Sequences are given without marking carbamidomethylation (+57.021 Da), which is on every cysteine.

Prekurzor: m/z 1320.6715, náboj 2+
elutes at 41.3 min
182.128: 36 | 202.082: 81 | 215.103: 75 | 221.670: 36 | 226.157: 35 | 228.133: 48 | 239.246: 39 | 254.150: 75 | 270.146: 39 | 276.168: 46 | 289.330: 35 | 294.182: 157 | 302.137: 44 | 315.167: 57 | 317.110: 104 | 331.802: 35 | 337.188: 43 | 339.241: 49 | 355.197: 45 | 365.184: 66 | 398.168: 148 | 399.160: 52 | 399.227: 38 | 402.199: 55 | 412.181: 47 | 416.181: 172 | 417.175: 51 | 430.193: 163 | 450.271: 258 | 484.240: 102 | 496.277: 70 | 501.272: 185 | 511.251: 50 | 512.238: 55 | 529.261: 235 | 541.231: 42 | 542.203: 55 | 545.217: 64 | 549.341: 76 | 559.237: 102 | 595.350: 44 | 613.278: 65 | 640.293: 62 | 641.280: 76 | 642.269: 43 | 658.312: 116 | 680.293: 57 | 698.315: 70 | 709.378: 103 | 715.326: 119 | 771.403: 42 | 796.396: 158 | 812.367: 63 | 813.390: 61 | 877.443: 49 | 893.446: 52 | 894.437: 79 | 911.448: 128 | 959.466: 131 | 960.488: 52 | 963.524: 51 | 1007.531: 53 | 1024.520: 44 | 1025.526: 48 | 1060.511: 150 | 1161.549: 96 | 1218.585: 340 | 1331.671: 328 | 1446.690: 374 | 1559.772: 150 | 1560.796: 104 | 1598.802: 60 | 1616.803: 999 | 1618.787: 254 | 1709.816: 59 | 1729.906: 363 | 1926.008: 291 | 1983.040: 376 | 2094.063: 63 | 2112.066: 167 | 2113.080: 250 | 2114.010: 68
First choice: VDSNIEGPVIGIDLGTTYSCVGVFK
Conf.: almost certain, 99%
Other candidates: none
PTMs: only the fixed ones | Chemical formula: C117H186N28O39S | Calculated mass: 2639.3153 Da | Error: +5.0 ppm | Intensity explained: 75% | Cleavage: one end was not made by the enzyme | Residues whose order the peaks leave open: V1-D2, G22-V23, F24-K25
Labelled peaks:
ion	m/z
int(SN)	202.082
b2	215.103
int(NI)	228.133
int(GPV)	254.150
y2	294.182
b3	302.137
int(SNI)	315.167
int(DSN)	317.110
b4-H2O	398.168
int(IGID)	399.227
b4	416.181
int(DSNI)	430.193
y4	450.271
b5-H2O	511.251
b5-NH3	512.238
b5	529.261
y5	549.341
b6-H2O	640.293
b6-NH3	641.280
b6	658.312
y6	709.378
b7	715.326
y7	796.396
b8	812.367
b9-H2O	893.446
b9-NH3	894.437
b9	911.448
y8	959.466
y18++	963.524
b10	1024.520
b10 iso1	1025.526
y9	1060.511
y10	1161.549
y11	1218.585
y12	1331.671
y13	1446.690
y14	1559.772
y15-H2O	1598.802
y15	1616.803
y16	1729.906
y18	1926.008
y19	1983.040
y20-H2O	2094.063
y20	2112.066
y20 iso1	2113.080

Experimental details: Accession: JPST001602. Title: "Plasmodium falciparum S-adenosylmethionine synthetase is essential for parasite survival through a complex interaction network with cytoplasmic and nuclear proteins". Experimental condition: organism: Plasmodium falciparum; strain: NF54; extract: streptavidin pull-down of biotinylated proteins; method: nanoLC-MS/MS Orbitrap Exploris 480 DDA positive mode. Proteolytic enzyme: trypsin. Fragmentation was carried out by HCD.